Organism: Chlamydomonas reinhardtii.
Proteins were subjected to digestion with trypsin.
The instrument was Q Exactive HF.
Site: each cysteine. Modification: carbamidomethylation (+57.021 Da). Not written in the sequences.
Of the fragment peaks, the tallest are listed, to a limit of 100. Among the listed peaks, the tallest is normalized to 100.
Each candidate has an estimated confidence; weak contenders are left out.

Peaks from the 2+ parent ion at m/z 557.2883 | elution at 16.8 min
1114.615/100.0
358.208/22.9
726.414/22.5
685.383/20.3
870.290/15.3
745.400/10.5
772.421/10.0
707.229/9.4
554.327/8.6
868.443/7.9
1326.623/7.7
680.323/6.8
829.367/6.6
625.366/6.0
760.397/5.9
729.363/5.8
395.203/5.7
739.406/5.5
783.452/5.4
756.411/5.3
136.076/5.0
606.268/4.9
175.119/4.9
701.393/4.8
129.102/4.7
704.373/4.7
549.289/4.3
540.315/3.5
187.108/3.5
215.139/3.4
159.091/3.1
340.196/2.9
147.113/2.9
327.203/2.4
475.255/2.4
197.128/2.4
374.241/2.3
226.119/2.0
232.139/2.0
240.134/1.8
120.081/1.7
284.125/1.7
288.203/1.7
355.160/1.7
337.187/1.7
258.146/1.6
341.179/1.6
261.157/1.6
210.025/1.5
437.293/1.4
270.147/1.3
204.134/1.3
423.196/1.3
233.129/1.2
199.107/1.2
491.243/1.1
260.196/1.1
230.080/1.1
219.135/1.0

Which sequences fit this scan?
  GGSWTAPVPNK [99%]

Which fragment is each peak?
m/z 147.113: y1
m/z 261.157: y2
m/z 358.208: y3
m/z 554.327: y5
m/z 625.366: y6
m/z 726.414: y7
m/z 129.102: y1-H2O
m/z 340.196: y3-H2O
m/z 341.179: y3-NH3
m/z 159.091: immonium W

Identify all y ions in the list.
y1, y2, y3, y5, y6 and y7.